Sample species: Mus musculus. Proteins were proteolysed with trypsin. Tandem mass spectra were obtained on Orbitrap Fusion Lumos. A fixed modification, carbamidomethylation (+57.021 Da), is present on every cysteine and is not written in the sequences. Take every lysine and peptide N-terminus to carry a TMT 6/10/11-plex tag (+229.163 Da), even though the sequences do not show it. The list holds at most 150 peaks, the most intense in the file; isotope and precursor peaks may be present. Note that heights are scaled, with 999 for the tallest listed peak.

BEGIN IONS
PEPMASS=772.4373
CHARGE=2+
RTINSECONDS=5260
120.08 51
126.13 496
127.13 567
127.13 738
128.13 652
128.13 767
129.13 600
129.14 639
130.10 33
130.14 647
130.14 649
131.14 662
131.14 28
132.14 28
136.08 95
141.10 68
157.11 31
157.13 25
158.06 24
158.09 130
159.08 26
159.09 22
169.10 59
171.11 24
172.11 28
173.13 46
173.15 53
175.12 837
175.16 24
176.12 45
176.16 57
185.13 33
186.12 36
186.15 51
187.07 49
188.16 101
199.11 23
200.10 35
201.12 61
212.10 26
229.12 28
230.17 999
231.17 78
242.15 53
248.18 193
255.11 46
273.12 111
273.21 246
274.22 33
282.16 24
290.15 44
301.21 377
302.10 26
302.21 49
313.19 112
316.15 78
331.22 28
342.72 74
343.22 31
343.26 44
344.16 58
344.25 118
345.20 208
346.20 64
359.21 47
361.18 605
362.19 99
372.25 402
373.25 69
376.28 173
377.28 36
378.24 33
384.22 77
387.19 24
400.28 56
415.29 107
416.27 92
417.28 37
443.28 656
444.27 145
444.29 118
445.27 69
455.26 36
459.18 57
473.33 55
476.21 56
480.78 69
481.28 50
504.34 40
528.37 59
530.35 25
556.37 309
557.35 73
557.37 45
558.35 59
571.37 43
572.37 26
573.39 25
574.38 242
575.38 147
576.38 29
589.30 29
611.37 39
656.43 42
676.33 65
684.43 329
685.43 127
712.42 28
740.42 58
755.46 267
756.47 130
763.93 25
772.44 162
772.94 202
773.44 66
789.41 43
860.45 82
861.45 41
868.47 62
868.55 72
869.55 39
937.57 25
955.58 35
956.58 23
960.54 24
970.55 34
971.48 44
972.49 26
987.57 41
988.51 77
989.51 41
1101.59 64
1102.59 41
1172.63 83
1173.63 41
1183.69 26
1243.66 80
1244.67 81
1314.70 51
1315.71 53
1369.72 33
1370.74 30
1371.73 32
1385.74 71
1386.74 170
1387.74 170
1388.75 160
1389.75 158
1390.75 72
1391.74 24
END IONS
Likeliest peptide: AAAIQAISLDADR
Assignment confidence: very strong
Mods: only the fixed ones
Molecular formula: C63[13C]4H115N18[15N]O22
Theoretical neutral mass: 1542.8569 Da
Precursor mass error: +2.1 ppm
Share of listed intensity explained: 78%
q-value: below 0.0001
Source protein: Semaphorin-7A (Sema7a, Q9QUR8)
Residues: 460-472
Observed mass: 1542.860 Da
Stretches of unproven order: none
Ion assignments: 175.12 y1, 290.15 y2, 361.18 y3, 476.21 y4, 589.30 y5, 676.33 y6, 789.41 y7, 860.45 y8, 988.51 y9, 1101.59 y10, 1172.63 y11, 1243.66 y12, 301.21 b1, 372.25 b2, 443.28 b3, 556.37 b4, 684.43 b5, 755.46 b6, 868.55 b7, 955.58 b8, 1183.69 b10, 157.11 y1-H2O, 158.09 y1-NH3, 273.12 y2-NH3, 344.16 y3-NH3, 459.18 y4-NH3, 971.48 y9-NH3, 937.57 b8-H2O, 273.21 a1, 344.25 a2, 415.29 a3, 528.37 a4, 656.43 a5, 763.93 parent-NH3^2, 772.44 parent^2, 157.13 AI-CO internal, 159.08 DA-CO internal, 172.11 QA-CO internal, 173.13 IS-CO internal, 185.13 AI internal, 187.07 DA internal, 200.10 QA internal, 201.12 IS internal, 229.12 LD internal, 242.15 IQ internal, 302.10 DAD internal, 313.19 AIQ internal, 316.15 SLD internal, 384.22 AAIQ internal, 387.19 SLDA internal, 230.17 tag ion, 126.13 tag reporter, 127.13 tag reporter, 127.13 tag reporter, 128.13 tag reporter, 128.13 tag reporter, 129.13 tag reporter, 129.14 tag reporter, 130.14 tag reporter, 130.14 tag reporter, 131.14 tag reporter, 131.14 tag reporter, 132.14 tag reporter iso1, 176.12 y1 iso1, 231.17 tag ion iso1, 274.22 a1 iso1, 302.21 b1 iso1, 362.19 y3 iso1, 373.25 b2 iso1, 444.29 b3 iso1, 557.37 b4 iso1, 685.43 b5 iso1, 756.47 b6 iso1, 772.94 parent^2 iso1, 773.44 parent^2 iso2, 861.45 y8 iso1, 869.55 b7 iso1, 956.58 b8 iso1, 972.49 y9-NH3 iso1, 989.51 y9 iso1, 1102.59 y10 iso1, 1173.63 y11 iso1, 1244.67 y12 iso1